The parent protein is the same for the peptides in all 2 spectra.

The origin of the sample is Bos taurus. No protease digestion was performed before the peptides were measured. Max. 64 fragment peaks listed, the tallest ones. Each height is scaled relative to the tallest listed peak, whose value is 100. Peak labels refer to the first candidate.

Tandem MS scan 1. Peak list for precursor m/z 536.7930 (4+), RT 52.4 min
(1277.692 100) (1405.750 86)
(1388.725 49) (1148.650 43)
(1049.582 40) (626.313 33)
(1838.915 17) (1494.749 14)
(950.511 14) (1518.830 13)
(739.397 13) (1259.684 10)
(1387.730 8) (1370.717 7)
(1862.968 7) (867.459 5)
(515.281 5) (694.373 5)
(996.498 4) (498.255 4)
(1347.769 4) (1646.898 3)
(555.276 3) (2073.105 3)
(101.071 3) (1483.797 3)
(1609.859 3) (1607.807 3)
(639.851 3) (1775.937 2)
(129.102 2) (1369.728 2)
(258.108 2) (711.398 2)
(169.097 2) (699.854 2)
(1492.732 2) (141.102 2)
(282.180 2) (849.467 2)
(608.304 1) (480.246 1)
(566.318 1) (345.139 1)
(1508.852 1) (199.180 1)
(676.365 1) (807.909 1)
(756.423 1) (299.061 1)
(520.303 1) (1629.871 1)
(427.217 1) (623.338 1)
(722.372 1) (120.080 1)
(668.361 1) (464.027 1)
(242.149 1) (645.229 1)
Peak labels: {"849.467": "y(6)", "950.511": "y(7) +T", "1049.582": "y(8) +V", "1148.650": "y(9) +V", "1277.692": "y(10) +E", "1405.750": "y(11) +Q", "1518.830": "y(12) +I", "1646.898": "y(13) +Q", "1775.937": "y(14) +E", "1862.968": "y(15) +S", "2073.105": "y(17) +PI", "169.097": "b(2) +AP", "282.180": "b(3) +I", "498.255": "b(5) +SE", "626.313": "b(6) +Q", "739.397": "b(7) +I", "867.459": "b(8) +Q", "996.498": "b(9) +E", "566.318": "y(9)-NH3^2+", "1259.684": "y(10)-H2O", "1387.730": "y(11)-H2O", "1388.725": "y(11)-NH3", "694.373": "y(11)-H2O^2+", "1629.871": "y(13)-NH3", "480.246": "b(5)-H2O", "608.304": "b(6)-H2O", "722.372": "b(7)-NH3", "141.102": "a(2)", "711.398": "a(7)", "242.149": "internal QI", "258.108": "internal EQ", "345.139": "internal SEQ", "427.217": "internal PISE", "555.276": "internal PISEQ", "668.361": "internal PISEQI", "101.071": "imm. Q", "120.080": "imm. F"}
Proposed sequence: APISEQIQEVVTFREKNR [0.99]

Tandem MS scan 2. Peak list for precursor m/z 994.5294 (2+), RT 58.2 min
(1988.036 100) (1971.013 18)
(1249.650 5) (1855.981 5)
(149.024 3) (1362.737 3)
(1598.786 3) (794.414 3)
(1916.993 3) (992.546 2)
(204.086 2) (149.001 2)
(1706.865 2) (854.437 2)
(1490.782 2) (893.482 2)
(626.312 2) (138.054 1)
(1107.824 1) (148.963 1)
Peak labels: {"794.414": "y(6)", "893.482": "y(7) +V", "992.546": "y(8) +V", "1249.650": "y(10) +QE", "1362.737": "y(11) +I", "1490.782": "y(12) +Q", "1706.865": "y(14) +SE", "1916.993": "y(16) +PI", "626.312": "b(6)", "1855.981": "b(16)", "1988.036": "parent"}
Proposed sequence: APISEQIQEVVTFREKN [0.99]

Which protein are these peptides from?
Adenylyl cyclase-associated protein 1 (CAP1, Q3SYV4).

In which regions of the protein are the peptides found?
APISEQIQEVVTFREKN (106-122), APISEQIQEVVTFREKNR (106-123).

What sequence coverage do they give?
Sequence coverage is 4% (18 of 472 residues).